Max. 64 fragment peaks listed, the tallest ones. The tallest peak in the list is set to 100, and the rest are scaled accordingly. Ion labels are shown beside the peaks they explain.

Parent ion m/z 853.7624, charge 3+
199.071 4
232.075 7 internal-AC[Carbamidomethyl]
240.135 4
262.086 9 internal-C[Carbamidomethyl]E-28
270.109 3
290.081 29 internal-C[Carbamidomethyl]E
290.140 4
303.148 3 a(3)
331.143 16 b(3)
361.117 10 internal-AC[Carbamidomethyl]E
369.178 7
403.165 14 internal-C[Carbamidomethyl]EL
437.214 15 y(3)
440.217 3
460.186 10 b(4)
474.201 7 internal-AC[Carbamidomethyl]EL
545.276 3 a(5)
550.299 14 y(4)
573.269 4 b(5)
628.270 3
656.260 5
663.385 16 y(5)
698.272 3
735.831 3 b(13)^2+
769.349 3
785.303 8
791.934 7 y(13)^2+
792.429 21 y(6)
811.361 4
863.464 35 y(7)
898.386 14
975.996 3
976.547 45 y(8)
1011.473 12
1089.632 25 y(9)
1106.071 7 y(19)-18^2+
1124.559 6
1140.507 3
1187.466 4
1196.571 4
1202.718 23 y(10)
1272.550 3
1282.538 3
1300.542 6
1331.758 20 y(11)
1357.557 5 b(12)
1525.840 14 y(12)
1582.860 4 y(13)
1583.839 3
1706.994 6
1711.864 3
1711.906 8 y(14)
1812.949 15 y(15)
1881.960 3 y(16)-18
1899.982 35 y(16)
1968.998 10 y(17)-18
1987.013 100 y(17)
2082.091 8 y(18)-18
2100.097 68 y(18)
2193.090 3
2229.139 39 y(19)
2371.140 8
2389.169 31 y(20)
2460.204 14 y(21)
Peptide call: VAC[Carbamidomethyl]ELSSTEGH[Carbamidomethyl]ELILAELLFDR
Confidence: good
Alternatives: n/a
Mods: carbamidomethylation on C3 and carbamidomethylation on H11
Molecular formula: C111H179N29O38S
Monoisotopic mass: 2558.2687 Da
Explained intensity: 84%
Bonds covered: 19 of 21
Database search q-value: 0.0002
Precursor neutral mass: 2558.265 Da

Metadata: The sample was obtained from Verticillium dahliae JR2. The study tests whether the clock proteins Frq and Frh of the plant pathogenic fungus Verticillium dahliae form a complex, and whether this depends on arginine 806 of Frh. GFP pull-downs from strains expressing Frh-GFP or Frh(R806H)-GFP were compared with a wild-type control carrying free GFP, in three biological replicates. The sample: strain: JR2; material: mycelium; medium: simulated xylem medium; time: 2 days; extract: GFP pull-down eluate. Digestion was done with trypsin. Instrument | Q Exactive HF. Peaks come from MaxQuant's processed lists, in which most multiply charged fragments are given as 1+.